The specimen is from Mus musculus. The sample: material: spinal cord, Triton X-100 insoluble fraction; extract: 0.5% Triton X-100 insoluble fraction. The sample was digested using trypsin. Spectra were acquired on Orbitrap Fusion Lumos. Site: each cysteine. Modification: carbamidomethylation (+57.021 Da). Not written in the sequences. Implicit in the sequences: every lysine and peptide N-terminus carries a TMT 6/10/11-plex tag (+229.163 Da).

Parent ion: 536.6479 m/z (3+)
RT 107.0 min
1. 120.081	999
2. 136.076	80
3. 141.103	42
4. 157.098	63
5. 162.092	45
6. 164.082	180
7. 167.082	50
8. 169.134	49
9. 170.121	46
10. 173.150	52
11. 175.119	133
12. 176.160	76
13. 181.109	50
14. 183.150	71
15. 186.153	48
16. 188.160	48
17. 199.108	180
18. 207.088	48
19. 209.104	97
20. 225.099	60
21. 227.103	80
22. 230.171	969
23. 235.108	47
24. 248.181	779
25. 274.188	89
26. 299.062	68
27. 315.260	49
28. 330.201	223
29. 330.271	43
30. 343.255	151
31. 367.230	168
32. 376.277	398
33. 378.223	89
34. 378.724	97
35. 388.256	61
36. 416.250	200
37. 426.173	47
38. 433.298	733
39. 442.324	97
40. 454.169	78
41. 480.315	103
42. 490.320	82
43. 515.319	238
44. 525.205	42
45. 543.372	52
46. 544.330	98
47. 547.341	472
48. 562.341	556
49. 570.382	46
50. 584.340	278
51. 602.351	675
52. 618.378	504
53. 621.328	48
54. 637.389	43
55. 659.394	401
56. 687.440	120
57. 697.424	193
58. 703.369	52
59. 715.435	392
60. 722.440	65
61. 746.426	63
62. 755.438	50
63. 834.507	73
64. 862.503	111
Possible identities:
1) WVSIFSPEGK	secure, 99%
Modifications: only the fixed ones | Mass error: +5.8 ppm | Intensity explained: 61% | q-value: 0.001 | Precursor neutral mass: 1606.922 Da | Residues whose order the peaks leave open: none
Peak annotations:
1. 120.081	999 Imm-F
2. 136.076	80 n/a
3. 141.103	42 n/a
4. 157.098	63 n/a
5. 162.092	45 n/a
6. 164.082	180 n/a
7. 167.082	50 n/a
8. 169.134	49 n/a
9. 170.121	46 n/a
10. 173.150	52 n/a
11. 175.119	133 n/a
12. 176.160	76 n/a
13. 181.109	50 n/a
14. 183.150	71 n/a
15. 186.153	48 n/a
16. 188.160	48 n/a
17. 199.108	180 internal-PE-28
18. 207.088	48 n/a
19. 209.104	97 n/a
20. 225.099	60 n/a
21. 227.103	80 internal-PE
22. 230.171	969 whole tag
23. 235.108	47 internal-FS
24. 248.181	779 n/a
25. 274.188	89 n/a
26. 299.062	68 n/a
27. 315.260	49 n/a
28. 330.201	223 y4^2+
29. 330.271	43 n/a
30. 343.255	151 n/a
31. 367.230	168 n/a
32. 376.277	398 y1
33. 378.223	89 n/a
34. 378.724	97 n/a
35. 388.256	61 a1
36. 416.250	200 b1
37. 426.173	47 n/a
38. 433.298	733 y2
39. 442.324	97 n/a
40. 454.169	78 n/a
41. 480.315	103 n/a
42. 490.320	82 n/a
43. 515.319	238 b2
44. 525.205	42 n/a
45. 543.372	52 n/a
46. 544.330	98 y3-18
47. 547.341	472 n/a
48. 562.341	556 y3
49. 570.382	46 n/a
50. 584.340	278 b3-18
51. 602.351	675 b3
52. 618.378	504 n/a
53. 621.328	48 n/a
54. 637.389	43 n/a
55. 659.394	401 y4
56. 687.440	120 a4
57. 697.424	193 b4-18
58. 703.369	52 n/a
59. 715.435	392 b4
60. 722.440	65 n/a
61. 746.426	63 y5
62. 755.438	50 n/a
63. 834.507	73 a5
64. 862.503	111 b5